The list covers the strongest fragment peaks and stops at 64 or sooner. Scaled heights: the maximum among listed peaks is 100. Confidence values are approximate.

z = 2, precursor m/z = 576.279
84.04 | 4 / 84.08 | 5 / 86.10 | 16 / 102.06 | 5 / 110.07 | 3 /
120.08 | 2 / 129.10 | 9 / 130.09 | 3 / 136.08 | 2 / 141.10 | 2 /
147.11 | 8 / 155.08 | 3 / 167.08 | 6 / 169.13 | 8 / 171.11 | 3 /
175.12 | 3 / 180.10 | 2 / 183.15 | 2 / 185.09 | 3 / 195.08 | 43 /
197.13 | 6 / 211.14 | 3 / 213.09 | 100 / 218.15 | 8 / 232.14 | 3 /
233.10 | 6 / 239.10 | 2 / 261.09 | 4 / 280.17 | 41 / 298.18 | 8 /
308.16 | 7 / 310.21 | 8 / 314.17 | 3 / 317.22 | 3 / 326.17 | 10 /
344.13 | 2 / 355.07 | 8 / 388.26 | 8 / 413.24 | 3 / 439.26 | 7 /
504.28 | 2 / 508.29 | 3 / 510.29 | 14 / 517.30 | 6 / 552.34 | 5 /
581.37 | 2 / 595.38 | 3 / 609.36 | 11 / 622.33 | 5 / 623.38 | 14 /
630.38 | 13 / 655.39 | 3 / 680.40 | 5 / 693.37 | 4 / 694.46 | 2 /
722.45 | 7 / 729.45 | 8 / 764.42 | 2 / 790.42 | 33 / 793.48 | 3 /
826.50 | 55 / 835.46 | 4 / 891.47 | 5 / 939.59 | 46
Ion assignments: 790.42 y(7), 86.10 imm(L/I), 233.10 a(2), 622.33 y(5), 891.47 y(8), 102.06 a(1), 693.37 y(6), 261.09 b(2), 84.04 imm(E-H2O), 175.12 y(1), 508.29 y(4), 232.14 y(2), 344.13 b(3)-H2O, 136.08 imm(Y)
Sequence: EMTPANYIGR (0.90)
Modified residues: none
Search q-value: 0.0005
Residues whose order the peaks leave open: E1-M2, Y7-I8

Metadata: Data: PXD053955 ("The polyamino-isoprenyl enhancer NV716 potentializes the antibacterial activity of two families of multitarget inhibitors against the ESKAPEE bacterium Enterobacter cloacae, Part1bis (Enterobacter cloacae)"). Sample species: Enterobacter cloacae. Sample conditions: strain: ATCC 23355; material: cell lysate; extract: streptavidin enrichment of click-labelled proteins. The enzyme used for digestion was trypsin. The peptides were measured on Q Exactive Plus. Charge deconvolution was applied to those fragments whose charge was readable.